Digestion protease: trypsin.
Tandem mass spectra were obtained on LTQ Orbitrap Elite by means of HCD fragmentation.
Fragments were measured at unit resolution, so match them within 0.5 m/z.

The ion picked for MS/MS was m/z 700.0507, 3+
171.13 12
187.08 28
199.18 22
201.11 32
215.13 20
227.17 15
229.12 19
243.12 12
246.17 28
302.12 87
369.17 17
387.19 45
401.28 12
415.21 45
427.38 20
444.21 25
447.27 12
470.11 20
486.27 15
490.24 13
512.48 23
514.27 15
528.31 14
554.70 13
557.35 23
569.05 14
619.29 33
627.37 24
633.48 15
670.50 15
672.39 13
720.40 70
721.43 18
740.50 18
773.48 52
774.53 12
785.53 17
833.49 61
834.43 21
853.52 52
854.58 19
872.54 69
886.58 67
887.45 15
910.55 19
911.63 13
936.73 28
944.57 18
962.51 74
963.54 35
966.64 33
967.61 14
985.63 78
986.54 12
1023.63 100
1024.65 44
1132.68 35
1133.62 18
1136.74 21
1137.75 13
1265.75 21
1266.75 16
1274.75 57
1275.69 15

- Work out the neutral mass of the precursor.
  2097.130 Da, obtained as 3 × (m/z − 1.00728).

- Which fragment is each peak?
  246.17: y2
490.24: y4
619.29: y5
720.40: y6
833.49: y7
962.51: y8
1132.68: y10
936.73: y16^2
227.17: b2
853.52: b7
427.38: b7^2
966.64: b8
1023.63: b9
512.48: b9^2
1136.74: b10
569.05: b10^2
1265.75: b11
633.48: b11^2
740.50: b13^2
944.57: y8-H2O
199.18: a2
721.43: y6 isotope
834.43: y7 isotope
854.58: b7 isotope
963.54: y8 isotope
967.61: b8 isotope
1024.65: b9 isotope
1133.62: y10 isotope
1137.75: b10 isotope
1266.75: b11 isotope

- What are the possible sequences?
  IINRLNELGIEITEDEVK
Conf.: 99%
Competing matches: none

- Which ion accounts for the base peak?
  The signal at m/z 1023.63 corresponds to b9, namely the first 9 residues (IINRLNELG), charge 1+.

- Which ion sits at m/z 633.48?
  The peak at m/z 633.48 is the ion b11^2, which here means the first 11 residues (IINRLNELGIE), charge 2+.

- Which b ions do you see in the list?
  b2, b7, b8, b9, b10, b11 and b13.

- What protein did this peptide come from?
  PHP domain protein (Ccel_0818, B8I8G3, Ruminiclostridium cellulolyticum), residues 107 to 124.